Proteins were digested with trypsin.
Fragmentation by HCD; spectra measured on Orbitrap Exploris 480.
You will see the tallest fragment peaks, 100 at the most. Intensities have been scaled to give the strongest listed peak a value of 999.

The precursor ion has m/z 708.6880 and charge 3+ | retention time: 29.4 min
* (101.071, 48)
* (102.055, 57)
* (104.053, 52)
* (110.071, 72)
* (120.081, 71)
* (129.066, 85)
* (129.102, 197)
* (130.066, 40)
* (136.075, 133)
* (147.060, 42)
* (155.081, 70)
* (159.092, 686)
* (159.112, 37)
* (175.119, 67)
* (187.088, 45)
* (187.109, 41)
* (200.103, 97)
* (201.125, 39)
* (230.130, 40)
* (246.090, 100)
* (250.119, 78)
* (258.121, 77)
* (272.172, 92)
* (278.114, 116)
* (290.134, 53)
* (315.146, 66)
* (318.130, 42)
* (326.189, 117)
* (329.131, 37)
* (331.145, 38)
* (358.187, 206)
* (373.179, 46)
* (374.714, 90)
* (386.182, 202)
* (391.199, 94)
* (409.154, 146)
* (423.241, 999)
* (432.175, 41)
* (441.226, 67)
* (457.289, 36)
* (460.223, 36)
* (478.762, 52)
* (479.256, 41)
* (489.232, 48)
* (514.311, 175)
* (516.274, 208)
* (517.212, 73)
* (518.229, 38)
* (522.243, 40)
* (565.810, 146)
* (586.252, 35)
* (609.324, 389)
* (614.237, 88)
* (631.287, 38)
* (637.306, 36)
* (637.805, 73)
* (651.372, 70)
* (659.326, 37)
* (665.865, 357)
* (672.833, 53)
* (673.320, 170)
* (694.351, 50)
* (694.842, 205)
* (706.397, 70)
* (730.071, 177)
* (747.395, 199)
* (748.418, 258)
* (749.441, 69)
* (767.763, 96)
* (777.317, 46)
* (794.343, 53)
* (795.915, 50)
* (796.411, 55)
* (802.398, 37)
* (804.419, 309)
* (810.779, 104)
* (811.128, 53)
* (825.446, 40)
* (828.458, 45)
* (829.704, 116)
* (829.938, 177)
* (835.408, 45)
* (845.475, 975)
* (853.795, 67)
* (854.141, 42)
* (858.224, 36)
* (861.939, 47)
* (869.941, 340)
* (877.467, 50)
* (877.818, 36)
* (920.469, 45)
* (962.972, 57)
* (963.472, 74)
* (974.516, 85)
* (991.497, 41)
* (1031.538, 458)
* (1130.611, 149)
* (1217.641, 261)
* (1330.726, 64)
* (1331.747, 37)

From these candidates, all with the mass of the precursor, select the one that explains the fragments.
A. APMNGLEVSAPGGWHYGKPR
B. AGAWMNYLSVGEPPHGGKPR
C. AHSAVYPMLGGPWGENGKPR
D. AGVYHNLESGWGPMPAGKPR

Choose B, AGAWMNYLSVGEPPHGGKPR. For the b and y ions, the match counts are 3 for A, 26 for B, 3 for C and 5 for D.

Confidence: 99%
Peaks accounted for:
175.12 y1
272.17 y2
457.29 y4
514.31 y5
651.37 y6
326.19 y6²⁺
748.42 y7
374.71 y7²⁺
845.48 y8
423.24 y8²⁺
974.52 y9
1031.54 y10
516.27 y10²⁺
1130.61 y11
565.81 y11²⁺
1217.64 y12
609.32 y12²⁺
1330.73 y13
665.87 y13²⁺
747.40 y14²⁺
804.42 y15²⁺
869.94 y16²⁺
962.97 y17²⁺
129.07 b2
200.10 b3
386.18 b4
478.76 y9-H2O²⁺
614.24 b6-NH3
101.07 a2
358.19 a4
159.11 internal-SV-CO
187.11 internal-SV
201.13 internal-LS
246.09 internal-MN
250.12 internal-NY-CO
278.11 internal-NY
290.13 internal-WM-CO
315.15 internal-GAW
318.13 internal-WM
391.20 internal-NYL
409.15 internal-MNY
102.06 immonium E
104.05 immonium M
110.07 immonium H
136.08 immonium Y
159.09 immonium W
963.47 y17²⁺ isotope